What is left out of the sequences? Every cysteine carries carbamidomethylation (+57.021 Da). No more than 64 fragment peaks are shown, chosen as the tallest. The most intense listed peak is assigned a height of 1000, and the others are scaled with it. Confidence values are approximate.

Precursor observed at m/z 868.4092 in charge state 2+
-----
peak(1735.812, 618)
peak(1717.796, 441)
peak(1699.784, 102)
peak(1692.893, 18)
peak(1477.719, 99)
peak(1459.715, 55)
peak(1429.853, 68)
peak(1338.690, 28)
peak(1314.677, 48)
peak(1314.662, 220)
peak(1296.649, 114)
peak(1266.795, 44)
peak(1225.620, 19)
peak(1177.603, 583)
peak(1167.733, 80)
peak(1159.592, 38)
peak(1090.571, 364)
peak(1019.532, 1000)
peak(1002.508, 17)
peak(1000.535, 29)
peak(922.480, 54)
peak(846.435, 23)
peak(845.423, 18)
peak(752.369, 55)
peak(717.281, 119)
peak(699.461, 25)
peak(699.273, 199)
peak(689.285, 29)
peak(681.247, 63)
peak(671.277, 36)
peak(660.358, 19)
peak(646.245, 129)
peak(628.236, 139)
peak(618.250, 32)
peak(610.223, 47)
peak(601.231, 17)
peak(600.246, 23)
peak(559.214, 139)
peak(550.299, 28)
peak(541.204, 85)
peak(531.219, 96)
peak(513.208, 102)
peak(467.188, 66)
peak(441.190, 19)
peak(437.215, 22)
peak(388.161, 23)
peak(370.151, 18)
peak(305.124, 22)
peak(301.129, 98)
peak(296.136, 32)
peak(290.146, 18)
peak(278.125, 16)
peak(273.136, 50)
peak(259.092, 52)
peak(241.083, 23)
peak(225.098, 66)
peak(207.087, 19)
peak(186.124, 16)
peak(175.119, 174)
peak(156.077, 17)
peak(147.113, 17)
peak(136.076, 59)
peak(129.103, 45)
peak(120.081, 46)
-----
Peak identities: y1 = 175.12, y2 = 290.15, y3 = 437.22, y4 = 550.30, y6 = 752.37, y8 = 922.48, y9 = 1019.53, y10 = 1090.57, y11 = 1177.60, y12 = 1314.66, y13 = 1477.72, b2 = 259.09, b4 = 559.21, b5 = 646.25, b6 = 717.28, y9-NH3 = 1002.51, y11-H2O = 1159.59, y12-H2O = 1296.65, y13-H2O = 1459.72, b2-H2O = 241.08, b4-H2O = 541.20, b5-H2O = 628.24, b6-H2O = 699.27, a4 = 531.22, a5 = 618.25, a6 = 689.29, p = 1735.81, int HS-H2O = 207.09, int HS = 225.10, int YH-CO = 273.14, int HSA-H2O = 278.13, int HSA = 296.14, int YH = 301.13, int YHS-H2O = 370.15, int YHS = 388.16, imm(F) = 120.08, imm(Y) = 136.08
Best candidate: EEYHSAPGLAMLFDR
Certainty: 99%
Mods: none | Theoretical neutral mass: 1734.8036 Da | Error: +0.2 ppm | Intensity explained: 77% | Bonds covered: 11 of 14 | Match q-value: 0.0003 | Protein match: EF-hand domain-containing protein (NEMVEDRAFT_v1g247152, A7SSK5) | Organism: Nematostella vectensis | Observed mass: 1734.804 Da

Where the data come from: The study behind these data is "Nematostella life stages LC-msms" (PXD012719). The origin of the sample is Nematostella vectensis. Digested with trypsin. The instrument in this experiment was Q Exactive. Fragments with a clear isotope pattern were recalculated as singly charged ions.